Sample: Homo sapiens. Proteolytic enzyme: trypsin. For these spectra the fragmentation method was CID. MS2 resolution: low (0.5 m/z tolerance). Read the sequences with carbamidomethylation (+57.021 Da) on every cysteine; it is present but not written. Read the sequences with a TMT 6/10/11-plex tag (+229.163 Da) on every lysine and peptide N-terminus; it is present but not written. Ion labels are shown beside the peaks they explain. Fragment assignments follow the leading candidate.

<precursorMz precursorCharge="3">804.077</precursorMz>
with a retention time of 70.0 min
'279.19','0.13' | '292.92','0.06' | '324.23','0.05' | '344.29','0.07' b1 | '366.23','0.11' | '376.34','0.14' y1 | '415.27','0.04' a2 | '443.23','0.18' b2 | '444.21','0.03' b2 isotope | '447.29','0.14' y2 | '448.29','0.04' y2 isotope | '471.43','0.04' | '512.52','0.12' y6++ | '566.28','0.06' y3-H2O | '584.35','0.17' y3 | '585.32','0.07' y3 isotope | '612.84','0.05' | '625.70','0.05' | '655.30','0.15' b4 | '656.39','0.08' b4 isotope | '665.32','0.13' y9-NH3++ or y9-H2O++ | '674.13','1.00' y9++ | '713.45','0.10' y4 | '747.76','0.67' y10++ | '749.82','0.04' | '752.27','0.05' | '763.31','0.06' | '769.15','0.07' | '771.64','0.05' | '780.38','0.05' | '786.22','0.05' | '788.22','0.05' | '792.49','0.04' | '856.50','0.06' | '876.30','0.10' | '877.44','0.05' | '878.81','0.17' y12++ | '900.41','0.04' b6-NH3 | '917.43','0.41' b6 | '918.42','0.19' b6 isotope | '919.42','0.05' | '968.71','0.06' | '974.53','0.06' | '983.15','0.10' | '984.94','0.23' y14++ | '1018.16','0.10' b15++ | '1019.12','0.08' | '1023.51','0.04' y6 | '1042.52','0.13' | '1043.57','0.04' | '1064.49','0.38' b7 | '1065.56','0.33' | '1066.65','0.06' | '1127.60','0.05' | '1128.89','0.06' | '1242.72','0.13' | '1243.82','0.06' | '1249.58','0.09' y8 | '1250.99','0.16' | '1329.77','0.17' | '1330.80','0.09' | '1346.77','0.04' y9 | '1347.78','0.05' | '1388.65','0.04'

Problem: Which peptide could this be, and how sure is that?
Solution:
#1 NVPDFDFPPEFYEHAK - 0.99

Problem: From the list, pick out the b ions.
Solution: b1, b2, b4, b6, b7 and b15.

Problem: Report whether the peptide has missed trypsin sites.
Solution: There are none.

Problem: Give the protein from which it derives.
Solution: Guanine nucleotide-binding protein G(s) subunit alpha isoforms short (GNAS, P63092), residues 136 to 151.

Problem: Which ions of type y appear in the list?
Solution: y1, y2, y3, y4, y6, y8, y9, y10, y12 and y14.